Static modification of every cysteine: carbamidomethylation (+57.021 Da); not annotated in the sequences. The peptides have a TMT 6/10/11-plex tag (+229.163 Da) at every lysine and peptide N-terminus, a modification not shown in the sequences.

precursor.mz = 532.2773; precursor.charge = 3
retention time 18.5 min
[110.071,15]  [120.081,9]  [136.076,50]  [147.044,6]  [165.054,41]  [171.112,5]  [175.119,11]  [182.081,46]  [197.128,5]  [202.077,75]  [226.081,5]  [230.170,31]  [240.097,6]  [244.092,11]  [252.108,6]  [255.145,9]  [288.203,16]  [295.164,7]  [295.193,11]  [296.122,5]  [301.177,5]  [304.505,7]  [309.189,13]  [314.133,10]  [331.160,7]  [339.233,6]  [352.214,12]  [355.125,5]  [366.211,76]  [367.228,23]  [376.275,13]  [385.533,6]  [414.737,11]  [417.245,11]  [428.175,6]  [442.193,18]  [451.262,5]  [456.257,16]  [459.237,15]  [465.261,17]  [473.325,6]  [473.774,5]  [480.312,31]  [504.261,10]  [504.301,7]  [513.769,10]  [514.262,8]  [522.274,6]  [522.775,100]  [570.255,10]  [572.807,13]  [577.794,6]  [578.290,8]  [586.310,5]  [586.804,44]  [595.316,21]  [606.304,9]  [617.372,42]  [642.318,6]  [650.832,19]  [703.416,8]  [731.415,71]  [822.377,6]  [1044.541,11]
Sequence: HIHNPTDQQIY, 0.50 / HLHNPTDQQIY, 0.50
Measured neutral mass: 1593.810 Da
Fragment matches, assuming the first: {"Imm-H": 110.071, "Imm-Y": 136.076, "y1": 182.081, "tag ion": 230.170, "int. DQ": 244.092, "int. HN": 252.108, "y2": 295.164, "int. PTD-H2O": 296.122, "b3(2+)": 309.189, "int. PTD": 314.133, "a1": 339.233, "b4(2+)": 366.211, "b1": 367.228, "b5(2+)": 414.737, "int. NPTD": 428.175, "int. PTDQ": 442.193, "b6-H2O(2+)": 456.257, "b6(2+)": 465.261, "b2": 480.312, "b7-H2O(2+)": 513.769, "b7-NH3(2+)": 514.262, "b7(2+)": 522.775, "int. PTDQQ": 570.255, "b8-H2O(2+)": 577.794, "b8-NH3(2+)": 578.290, "b8(2+)": 586.804, "b3": 617.372, "b9-NH3(2+)": 642.318, "b9(2+)": 650.832, "a4": 703.416, "b4": 731.415, "b7": 1044.541}

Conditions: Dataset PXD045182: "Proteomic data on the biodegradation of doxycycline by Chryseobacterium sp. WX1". Organism of origin: Chryseobacterium sp. P567. Sample conditions: strain: WX1; material: cells; time: 24 h; medium: doxycycline degradation medium. For digestion, trypsin was used. Fragmentation: HCD; instrument: Orbitrap Exploris 480.